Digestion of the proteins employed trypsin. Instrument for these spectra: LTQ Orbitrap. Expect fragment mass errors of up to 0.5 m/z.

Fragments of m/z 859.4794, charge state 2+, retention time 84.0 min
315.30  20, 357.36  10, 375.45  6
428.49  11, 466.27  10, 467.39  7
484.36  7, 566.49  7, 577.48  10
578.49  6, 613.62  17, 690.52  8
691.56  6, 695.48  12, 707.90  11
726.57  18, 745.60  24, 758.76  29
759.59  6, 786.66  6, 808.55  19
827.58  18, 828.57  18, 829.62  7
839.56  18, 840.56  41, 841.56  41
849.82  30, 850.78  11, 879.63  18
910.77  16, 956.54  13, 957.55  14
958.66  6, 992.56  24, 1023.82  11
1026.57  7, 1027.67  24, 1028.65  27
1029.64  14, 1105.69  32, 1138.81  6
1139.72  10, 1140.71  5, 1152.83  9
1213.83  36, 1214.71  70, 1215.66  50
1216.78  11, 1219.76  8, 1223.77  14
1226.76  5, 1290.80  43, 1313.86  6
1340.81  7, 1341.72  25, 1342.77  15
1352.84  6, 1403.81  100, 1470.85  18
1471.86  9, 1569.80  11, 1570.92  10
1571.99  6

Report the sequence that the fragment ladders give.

Precursor record: m/z 859.4794 | charge 2+ | neutral mass 1716.944 Da.

From the C-terminus, the y series, with water plus one proton (19.018) as its origin:
y? 315.30: +296.28 = an unread stretch
y? 428.49: +113.19 = L/I
y? 613.62: +185.13 = maybe A + N, or G + K/Q; order not shown
y? 726.57: +112.95 = L/I
y? 839.56: +112.99 = L/I
y? 910.77: +71.21 = A
y? 1023.82: +113.05 = L/I
y? 1152.83: +129.01 = E
y? 1223.77: +70.94 = A
y? 1352.84: +129.07 = E
The last y ion falls 365.11 short of MH+, which corresponds to an unread stretch

Take a proton (1.007) as the start and read the b series from the N-terminus:
b? 566.49: +565.48 = an unread stretch
b? 695.48: +128.99 = E
b? 808.55: +113.07 = L/I
b? 879.63: +71.08 = A
b? 992.56: +112.93 = L/I
b? 1105.69: +113.13 = L/I
b? 1219.76: +114.07 = N
b? 1290.80: +71.04 = A
b? 1403.81: +113.01 = L/I
Spacing between the final b ion and MH+ minus water: 296.13 = an unread stretch

That gives [365.11]EAELALLNAL[296.28]; these steps do not settle the rest. L is written for L/I.

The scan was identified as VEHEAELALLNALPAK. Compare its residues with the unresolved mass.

VEH accounts for the 365.11 gap (calc. 365.170).
PAK accounts for the 296.28 gap (calc. 296.185).
Peptide mass: 1716.941 Da (calculated).

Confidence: near certain
Peak identities:
315.30	y3
428.49	y4
566.49	b5
613.62	y6
695.48	b6
726.57	y7
745.60	y14++
786.66	b15++
808.55	b7
839.56	y8
879.63	b8
910.77	y9
992.56	b9
1023.82	y10
1105.69	b10
1152.83	y11
1219.76	b11
1223.77	y12
1290.80	b12
1352.84	y13
1403.81	b13